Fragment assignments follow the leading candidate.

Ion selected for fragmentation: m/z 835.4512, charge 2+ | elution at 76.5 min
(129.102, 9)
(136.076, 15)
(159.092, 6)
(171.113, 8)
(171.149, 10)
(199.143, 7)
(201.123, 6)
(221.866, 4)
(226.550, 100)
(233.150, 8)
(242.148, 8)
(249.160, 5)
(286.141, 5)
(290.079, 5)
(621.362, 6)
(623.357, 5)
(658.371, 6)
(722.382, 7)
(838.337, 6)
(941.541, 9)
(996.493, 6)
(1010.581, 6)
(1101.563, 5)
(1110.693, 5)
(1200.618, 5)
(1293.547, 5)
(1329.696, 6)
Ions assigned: 941.54: y8; 1101.56: y9 +C[Carbamidomethyl]; 1200.62: y10 +V; 1329.70: y11 +E; 171.11: b2 +GI; 242.15: b3 +A
Call: GIAVEVC[Carbamidomethyl]PISNEILR [0.90]
Modified residues: carbamidomethylation on C7
Calculated monoisotopic mass: 1668.8869 Da
Error: +0.6 ppm
Matched intensity: 15%
Backbone bonds with an ion: 6 of 14
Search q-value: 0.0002
Precursor neutral mass: 1668.888 Da

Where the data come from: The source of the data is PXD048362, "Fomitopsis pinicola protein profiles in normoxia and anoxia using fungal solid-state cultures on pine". Sampled organism(s): Fomitopsis pinicola. Protein digestion was performed with trypsin. The instrument in this experiment was Orbitrap Exploris 480.